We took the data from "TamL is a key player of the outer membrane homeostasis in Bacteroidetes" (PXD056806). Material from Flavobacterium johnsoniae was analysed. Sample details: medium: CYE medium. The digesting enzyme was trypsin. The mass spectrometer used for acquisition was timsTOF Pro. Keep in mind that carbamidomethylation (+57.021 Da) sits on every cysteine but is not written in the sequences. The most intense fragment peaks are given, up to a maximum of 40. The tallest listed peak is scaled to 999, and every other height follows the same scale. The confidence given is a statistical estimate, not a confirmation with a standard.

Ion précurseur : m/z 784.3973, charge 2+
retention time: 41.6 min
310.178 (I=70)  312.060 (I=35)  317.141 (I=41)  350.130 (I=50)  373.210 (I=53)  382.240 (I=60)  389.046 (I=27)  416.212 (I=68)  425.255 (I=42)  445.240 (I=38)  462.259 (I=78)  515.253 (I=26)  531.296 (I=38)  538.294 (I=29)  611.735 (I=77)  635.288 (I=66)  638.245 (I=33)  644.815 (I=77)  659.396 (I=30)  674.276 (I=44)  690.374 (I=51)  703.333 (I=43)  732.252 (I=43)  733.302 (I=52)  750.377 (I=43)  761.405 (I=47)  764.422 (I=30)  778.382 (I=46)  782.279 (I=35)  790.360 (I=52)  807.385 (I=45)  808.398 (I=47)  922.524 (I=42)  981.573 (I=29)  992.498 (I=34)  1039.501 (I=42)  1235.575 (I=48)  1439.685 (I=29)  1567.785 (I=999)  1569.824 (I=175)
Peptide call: KAESLYN[Deamidated]ALDESVK, 98%
Precursor error: +1.5 ppm | Cleavages seen: 7 of 13 | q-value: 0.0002
Fragment ions:
  462.259 y4
  690.374 y6
  761.405 y7
  1039.501 y9
  1439.685 y13
  416.212 b4
  807.385 b7
  1235.575 b11
  790.360 b7-NH3
  1567.785 prec